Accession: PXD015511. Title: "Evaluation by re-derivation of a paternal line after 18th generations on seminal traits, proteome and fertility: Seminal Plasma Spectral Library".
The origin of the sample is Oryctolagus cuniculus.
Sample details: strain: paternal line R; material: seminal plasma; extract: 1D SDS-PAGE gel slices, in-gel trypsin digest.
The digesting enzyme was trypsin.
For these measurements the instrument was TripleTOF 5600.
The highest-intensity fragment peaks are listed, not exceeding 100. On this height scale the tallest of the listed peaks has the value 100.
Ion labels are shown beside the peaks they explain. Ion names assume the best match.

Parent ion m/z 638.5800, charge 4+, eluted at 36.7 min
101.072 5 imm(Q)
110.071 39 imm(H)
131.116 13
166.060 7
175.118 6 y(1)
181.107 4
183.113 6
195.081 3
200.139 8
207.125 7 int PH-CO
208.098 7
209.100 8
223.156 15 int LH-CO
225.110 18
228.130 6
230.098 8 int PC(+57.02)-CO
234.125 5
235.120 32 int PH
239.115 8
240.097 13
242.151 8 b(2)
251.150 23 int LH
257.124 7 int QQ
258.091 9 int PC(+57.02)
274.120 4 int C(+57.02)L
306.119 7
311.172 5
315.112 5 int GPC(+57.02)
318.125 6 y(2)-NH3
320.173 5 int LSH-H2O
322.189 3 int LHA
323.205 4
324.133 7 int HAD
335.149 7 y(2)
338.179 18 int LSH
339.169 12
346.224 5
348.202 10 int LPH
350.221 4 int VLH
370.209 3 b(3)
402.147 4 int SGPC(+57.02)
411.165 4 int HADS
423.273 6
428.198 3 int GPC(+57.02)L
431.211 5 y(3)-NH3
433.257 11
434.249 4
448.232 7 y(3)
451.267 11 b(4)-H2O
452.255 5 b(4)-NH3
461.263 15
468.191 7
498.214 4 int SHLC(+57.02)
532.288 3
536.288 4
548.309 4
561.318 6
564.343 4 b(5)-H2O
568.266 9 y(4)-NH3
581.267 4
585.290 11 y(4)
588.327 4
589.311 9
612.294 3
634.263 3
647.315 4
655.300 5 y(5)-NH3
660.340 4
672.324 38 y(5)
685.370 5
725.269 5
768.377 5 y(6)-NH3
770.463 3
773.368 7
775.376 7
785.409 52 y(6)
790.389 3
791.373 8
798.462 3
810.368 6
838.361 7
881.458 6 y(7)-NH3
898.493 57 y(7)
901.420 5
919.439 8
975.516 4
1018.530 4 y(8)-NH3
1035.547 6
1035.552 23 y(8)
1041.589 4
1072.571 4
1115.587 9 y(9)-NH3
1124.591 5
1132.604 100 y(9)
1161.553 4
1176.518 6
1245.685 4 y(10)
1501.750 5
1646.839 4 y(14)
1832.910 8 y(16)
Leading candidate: LQQVLHADSGPC(+57.02)LPHLLSHLC(+57.02)R [99%]
Formula: C110H179N35O31S2
Calculated mass: 2550.2948 Da
Mass error: -1.5 ppm
Intensity explained: 65%
Cleavages seen: 14 of 21
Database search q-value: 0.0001
Measured neutral mass: 2550.291 Da
Residues the ladder does not order: L1-Q2, V4-H6, A7-D8, S9-C12